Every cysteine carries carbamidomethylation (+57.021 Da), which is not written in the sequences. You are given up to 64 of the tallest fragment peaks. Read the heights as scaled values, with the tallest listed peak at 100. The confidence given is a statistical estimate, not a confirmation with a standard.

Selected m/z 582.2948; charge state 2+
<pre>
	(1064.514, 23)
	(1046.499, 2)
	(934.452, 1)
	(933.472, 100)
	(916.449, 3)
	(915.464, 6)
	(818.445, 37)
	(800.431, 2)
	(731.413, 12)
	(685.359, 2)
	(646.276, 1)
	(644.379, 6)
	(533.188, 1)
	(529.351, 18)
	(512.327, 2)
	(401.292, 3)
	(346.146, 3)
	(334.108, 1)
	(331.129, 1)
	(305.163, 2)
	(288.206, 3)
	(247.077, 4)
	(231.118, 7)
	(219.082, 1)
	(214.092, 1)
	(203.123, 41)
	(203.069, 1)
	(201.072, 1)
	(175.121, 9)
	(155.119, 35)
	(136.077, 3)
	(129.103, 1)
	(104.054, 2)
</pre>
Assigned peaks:
| m/z | ion |
|---|---|
| 175.121 | y1 +R |
| 288.206 | y2 +I |
| 401.292 | y3 +L |
| 529.351 | y4 +Q |
| 644.379 | y5 +D |
| 731.413 | y6 +S |
| 818.445 | y7 +S |
| 933.472 | y8 +D |
| 1064.514 | y9 +M |
| 231.118 | b2 +VM |
| 346.146 | b3 +D |
| 512.327 | y4-NH3 |
| 800.431 | y7-H2O |
| 915.464 | y8-H2O |
| 916.449 | y8-NH3 |
| 1046.499 | y9-H2O |
| 203.123 | a2 |
| 203.069 | int(DS) |
| 219.082 | int(MD-CO) |
| 247.077 | int(MD) |
| 331.129 | int(SDQ) |
| 334.108 | int(MDS) |
| 104.054 | M immonium |
Likeliest peptide: VMDSSDQLIR [very high, 99%]
Molecular formula: C47H82N14O18S
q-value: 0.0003
Measured neutral mass: 1162.575 Da
Residues whose order the peaks leave open: none

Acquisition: Proteins were proteolysed with trypsin. MS/MS on Orbitrap Fusion Lumos, fragmentation by HCD.